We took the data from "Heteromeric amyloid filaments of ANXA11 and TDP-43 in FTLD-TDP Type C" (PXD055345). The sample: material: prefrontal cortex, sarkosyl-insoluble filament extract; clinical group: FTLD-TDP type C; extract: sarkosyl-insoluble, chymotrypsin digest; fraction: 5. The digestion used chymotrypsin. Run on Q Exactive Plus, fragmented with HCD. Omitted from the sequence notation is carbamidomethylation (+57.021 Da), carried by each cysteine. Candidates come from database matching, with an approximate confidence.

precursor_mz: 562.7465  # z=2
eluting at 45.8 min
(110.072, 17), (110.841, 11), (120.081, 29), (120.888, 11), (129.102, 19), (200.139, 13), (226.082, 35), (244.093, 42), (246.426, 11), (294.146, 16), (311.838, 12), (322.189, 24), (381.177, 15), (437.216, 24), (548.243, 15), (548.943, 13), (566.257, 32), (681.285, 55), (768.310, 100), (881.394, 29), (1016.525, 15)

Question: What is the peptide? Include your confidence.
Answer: ENLSDEDRF, probability 0.99

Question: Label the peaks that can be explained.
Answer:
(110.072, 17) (none), (110.841, 11) (none), (120.081, 29) (F immonium), (120.888, 11) (none), (129.102, 19) (none), (200.139, 13) (none), (226.082, 35) (b2-H2O+), (244.093, 42) (b2+), (246.426, 11) (none), (294.146, 16) (none), (311.838, 12) (none), (322.189, 24) (y2+), (381.177, 15) (none), (437.216, 24) (y3+), (548.243, 15) (y4-H2O+), (548.943, 13) (none), (566.257, 32) (y4+), (681.285, 55) (y5+), (768.310, 100) (y6+), (881.394, 29) (y7+), (1016.525, 15) (none)

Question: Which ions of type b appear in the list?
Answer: b2.

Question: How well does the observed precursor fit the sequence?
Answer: The mass error is +0.2 ppm, as the calculated m/z is 562.7464.

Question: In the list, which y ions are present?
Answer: y2, y3, y4, y5, y6 and y7.

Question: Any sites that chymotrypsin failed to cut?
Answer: The count is 1, after L3.